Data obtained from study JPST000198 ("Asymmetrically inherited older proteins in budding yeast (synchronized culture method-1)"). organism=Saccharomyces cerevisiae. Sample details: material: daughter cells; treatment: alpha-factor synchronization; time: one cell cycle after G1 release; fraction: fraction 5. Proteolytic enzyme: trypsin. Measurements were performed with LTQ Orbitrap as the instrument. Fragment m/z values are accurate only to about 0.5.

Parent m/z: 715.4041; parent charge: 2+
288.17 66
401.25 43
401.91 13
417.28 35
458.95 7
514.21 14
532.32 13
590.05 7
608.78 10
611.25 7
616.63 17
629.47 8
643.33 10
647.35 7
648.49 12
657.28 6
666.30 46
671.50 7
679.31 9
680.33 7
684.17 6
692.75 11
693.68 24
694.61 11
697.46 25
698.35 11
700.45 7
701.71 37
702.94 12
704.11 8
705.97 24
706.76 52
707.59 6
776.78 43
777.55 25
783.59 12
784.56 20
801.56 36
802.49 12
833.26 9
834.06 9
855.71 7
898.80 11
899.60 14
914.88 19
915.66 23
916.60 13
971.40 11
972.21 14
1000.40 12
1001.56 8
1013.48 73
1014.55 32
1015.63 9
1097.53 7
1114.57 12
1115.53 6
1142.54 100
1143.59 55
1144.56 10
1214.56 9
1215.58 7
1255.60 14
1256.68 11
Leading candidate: VVTLTDLRDELR
Match confidence: almost certain, 99%
PTMs: none
Chemical formula: C61H108N18O21
Theoretical neutral mass: 1428.7936 Da
Backbone bonds with an ion: 7 of 11
From protein: Nucleoporin NUP120 (NUP120, P35729)
Location: 1024-1035
Protein's organism: Saccharomyces cerevisiae
Observed mass: 1428.794 Da
Explained peaks: 288.17 y2, 401.25 y6^2, 417.28 y3, 458.95 y7^2, 514.21 b5 or y4-H2O, 532.32 y4, 611.25 b6-H2O, 629.47 b6, 666.30 y11^2, 706.76 parent-H2O^2, 801.56 y6, 802.49 y6 M+1, 1000.40 y8-NH3, 1001.56 y8-NH3 M+1, 1013.48 b9, 1014.55 b9 M+1, 1114.57 a10, 1142.54 b10, 1143.59 b10 M+1, 1214.56 y10-NH3, 1215.58 y10-NH3 M+1, 1255.60 b11, 1256.68 b11 M+1